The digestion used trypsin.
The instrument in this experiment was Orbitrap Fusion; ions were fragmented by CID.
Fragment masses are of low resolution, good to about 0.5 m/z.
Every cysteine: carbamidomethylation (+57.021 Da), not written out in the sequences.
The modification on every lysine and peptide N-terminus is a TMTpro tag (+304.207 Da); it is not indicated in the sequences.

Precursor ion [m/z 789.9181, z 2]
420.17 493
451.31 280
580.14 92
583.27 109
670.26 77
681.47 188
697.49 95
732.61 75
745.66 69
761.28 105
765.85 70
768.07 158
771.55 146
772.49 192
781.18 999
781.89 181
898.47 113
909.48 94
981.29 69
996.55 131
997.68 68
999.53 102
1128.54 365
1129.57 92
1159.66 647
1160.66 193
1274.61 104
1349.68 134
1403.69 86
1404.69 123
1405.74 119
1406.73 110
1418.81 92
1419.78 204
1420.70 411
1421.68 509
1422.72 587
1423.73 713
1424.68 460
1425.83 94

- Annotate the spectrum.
  y1 +K = 451.31 | y3 +TE = 681.47 | y5 +NN = 909.48 | y6 +S = 996.55 | y7 +Y = 1159.66 | b1 +D = 420.17 | b2 +Y = 583.27 | b3 +S = 670.26 | b5 +NN = 898.47 | b6 +T = 999.53 | b7 +E = 1128.54 | b6-18 = 981.29 | precursor-18^2 = 781.18 | precursor-17^2 = 781.89 | y6 iso1 = 997.68 | b7 iso1 = 1129.57 | y7 iso1 = 1160.66

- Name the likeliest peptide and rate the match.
  DYSNNTEK
Confidence in the match: secure

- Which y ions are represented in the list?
  y1, y3, y5, y6 and y7.

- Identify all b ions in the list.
  b1, b2, b3, b5, b6 and b7.